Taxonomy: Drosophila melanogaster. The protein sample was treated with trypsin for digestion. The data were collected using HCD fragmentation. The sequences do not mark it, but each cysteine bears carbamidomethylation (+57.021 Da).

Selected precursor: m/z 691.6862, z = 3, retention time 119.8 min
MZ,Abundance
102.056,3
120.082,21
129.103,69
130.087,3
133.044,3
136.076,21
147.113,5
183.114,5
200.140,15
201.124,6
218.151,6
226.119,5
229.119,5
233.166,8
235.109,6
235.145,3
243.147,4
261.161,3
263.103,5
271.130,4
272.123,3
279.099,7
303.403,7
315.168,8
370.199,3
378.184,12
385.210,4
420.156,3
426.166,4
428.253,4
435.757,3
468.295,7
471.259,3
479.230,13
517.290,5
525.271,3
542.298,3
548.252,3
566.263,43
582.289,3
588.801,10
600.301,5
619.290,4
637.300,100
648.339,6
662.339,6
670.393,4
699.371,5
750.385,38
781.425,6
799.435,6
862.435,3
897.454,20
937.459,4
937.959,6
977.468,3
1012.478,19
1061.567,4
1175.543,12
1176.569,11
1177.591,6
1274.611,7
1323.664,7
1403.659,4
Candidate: AKDLNKEVYDFLASTCAK
How sure: almost certain
Could also be: n/a
Mods: only the fixed ones; Theoretical neutral mass: 2072.0248 Da; Mass error: +5.7 ppm; Backbone bonds with an ion: 16 of 17; Species: Drosophila melanogaster; Precursor neutral mass: 2072.037 Da; Stretches of unproven order: A1-K2
Labelled peaks: y1 (147.113), y2 (218.151), y3 (378.184), y4 (479.230), y5 (566.263), y6 (637.300), y7 (750.385), y8 (897.454), y9 (1012.478), y10 (1175.543), y11 (1274.611), y12 (1403.659), y16²⁺ (937.459), b2 (200.140), b3 (315.168), b4 (428.253), b5 (542.298), b6 (670.393), b7 (799.435), b9 (1061.567), b10²⁺ (588.801), b11 (1323.664), b11²⁺ (662.339), y1-H2O (129.103), y1-NH3 (130.087), y2-NH3 (201.124), y5-H2O (548.252), y6-H2O (619.290), b2-NH3 (183.114), b5-NH3 (525.271), b7-H2O (781.425), internal-DL (229.119), internal-FL-CO (233.166), internal-DF-CO (235.109), internal-NK (243.147), internal-FL (261.161), internal-DF (263.103), internal-YD (279.099), internal-ASTC (420.156), internal-YDF (426.166), internal-KDLN (471.259), imm. E (102.056), imm. F (120.082), imm. C(cam) (133.044), imm. Y (136.076), y16²⁺+i (937.959)